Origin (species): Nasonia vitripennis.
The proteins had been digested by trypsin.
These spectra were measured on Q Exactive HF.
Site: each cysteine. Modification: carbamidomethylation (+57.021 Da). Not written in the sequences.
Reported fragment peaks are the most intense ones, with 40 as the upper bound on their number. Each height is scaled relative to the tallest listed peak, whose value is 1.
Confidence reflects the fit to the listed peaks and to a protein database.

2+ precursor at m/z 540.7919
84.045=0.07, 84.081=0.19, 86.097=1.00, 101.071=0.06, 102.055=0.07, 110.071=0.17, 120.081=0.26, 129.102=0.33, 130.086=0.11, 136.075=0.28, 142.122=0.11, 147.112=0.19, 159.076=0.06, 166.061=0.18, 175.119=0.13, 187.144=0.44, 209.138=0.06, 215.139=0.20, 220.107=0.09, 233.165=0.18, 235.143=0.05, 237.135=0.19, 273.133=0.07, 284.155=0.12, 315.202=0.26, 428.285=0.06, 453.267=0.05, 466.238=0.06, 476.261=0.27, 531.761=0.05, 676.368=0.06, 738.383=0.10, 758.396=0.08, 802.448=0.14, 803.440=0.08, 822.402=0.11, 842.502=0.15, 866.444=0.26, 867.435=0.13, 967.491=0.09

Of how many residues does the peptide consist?
10 residues in total.

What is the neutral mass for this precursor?
The m/z less the proton mass (1.00728), all multiplied by 2, is 1079.569 Da.

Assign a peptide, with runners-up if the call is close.
* ITGAYM[+15.9949]LPAK | secure, 99%

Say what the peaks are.
147.112: y1 | 315.202: y3 | 428.285: y4 | 738.383: y6 | 866.444: y8 | 967.491: y9 | 215.139: b2 | 129.102: y1-H2O | 130.086: y1-NH3 | 802.448: y8-CH4SO | 187.144: a2 | 159.076: internal TG | 84.081: immonium K-NH3 | 86.097: immonium L/I | 136.075: immonium Y